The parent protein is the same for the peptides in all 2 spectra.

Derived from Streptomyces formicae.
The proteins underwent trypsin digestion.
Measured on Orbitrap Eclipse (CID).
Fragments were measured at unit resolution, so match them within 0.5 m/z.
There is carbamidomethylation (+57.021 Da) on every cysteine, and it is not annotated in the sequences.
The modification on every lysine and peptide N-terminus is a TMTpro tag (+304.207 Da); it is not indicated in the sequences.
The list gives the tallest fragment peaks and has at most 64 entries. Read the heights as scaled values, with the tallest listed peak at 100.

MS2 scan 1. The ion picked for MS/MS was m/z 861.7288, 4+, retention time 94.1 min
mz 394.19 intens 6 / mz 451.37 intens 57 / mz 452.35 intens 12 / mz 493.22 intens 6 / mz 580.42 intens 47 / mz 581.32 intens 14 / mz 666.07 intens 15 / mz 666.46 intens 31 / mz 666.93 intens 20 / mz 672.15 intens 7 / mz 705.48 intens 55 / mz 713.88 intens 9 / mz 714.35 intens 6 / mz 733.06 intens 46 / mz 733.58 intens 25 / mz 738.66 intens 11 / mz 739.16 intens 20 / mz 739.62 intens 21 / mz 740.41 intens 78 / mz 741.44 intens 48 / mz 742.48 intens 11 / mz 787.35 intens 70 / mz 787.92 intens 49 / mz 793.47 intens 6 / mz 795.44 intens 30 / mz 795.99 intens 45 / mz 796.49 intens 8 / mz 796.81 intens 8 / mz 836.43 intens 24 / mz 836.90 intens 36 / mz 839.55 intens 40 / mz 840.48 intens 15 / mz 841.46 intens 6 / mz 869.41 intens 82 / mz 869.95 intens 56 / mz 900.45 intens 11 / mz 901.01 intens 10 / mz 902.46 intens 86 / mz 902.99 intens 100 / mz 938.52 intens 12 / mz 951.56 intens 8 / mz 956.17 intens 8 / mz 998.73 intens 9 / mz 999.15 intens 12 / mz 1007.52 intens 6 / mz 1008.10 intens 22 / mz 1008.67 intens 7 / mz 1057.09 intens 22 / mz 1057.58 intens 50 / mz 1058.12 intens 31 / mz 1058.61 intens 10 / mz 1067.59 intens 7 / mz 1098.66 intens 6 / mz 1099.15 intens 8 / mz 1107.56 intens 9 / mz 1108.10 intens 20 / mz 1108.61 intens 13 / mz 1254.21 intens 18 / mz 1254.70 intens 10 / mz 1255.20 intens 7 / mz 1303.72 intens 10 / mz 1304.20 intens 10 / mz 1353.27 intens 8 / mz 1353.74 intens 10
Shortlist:
- YKPTAEGAYPITLVTYEVVCEK (0.99)
Peak identities: 451.37 = y1, 452.35 = y1 13C, 580.42 = y2, 581.32 = y2 13C, 666.46 = y8^2, 713.88 = b8^2, 740.41 = y3, 741.44 = y3 13C, 795.44 = b9^2, 839.55 = y4, 840.48 = y4 13C, 901.01 = b11^2, 938.52 = y5, 998.73 = b13-H2O^2, 1007.52 = b13^2, 1057.58 = b14^2, 1067.59 = y6, 1108.10 = b15^2, 1303.72 = b18^2

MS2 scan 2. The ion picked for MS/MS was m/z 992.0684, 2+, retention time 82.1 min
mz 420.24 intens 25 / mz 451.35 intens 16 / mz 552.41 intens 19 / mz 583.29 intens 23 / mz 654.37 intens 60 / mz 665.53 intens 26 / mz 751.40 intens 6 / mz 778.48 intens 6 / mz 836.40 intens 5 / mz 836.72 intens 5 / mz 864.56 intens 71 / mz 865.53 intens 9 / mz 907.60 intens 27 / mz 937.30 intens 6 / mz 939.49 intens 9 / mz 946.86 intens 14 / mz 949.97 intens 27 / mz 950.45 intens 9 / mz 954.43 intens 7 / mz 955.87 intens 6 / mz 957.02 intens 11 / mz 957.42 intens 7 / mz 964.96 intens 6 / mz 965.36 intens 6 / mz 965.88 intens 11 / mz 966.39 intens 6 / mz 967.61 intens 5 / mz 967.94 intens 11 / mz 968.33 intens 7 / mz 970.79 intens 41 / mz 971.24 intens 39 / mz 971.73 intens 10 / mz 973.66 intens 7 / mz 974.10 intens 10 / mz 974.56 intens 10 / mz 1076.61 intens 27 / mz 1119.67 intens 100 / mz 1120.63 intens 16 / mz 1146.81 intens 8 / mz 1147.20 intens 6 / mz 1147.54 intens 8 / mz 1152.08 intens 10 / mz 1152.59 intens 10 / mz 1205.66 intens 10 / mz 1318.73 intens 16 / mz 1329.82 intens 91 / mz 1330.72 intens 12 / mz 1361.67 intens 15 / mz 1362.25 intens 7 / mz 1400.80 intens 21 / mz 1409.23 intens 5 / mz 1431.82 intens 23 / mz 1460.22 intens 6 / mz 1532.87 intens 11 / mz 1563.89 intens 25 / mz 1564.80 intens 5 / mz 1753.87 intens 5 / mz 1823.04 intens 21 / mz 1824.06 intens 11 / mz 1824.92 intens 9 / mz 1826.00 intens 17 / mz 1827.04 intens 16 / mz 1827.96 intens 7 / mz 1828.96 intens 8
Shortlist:
- DYAPIPDEIITK (0.99)
Peak identities: 420.24 = b1, 451.35 = y1, 552.41 = y2, 583.29 = b2, 654.37 = b3, 665.53 = y3 or y9^2, 751.40 = b4, 778.48 = y4, 836.40 = a5, 864.56 = b5, 865.53 = b5 13C, 907.60 = y5, 1076.61 = b7, 1119.67 = y7, 1120.63 = y7 13C, 1205.66 = b8, 1318.73 = b9, 1329.82 = y9, 1330.72 = y9 13C, 1400.80 = y10, 1431.82 = b10, 1532.87 = b11, 1563.89 = y11, 1564.80 = y11 13C

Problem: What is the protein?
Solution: Phosphate-binding protein (KY5_3809, A0A291QBG6).

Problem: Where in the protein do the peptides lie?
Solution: YKPTAEGAYPITLVTYEVVCEK (303-324), DYAPIPDEIITK (354-365).

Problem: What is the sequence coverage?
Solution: Residue count: 34 covered of 374 total (9%).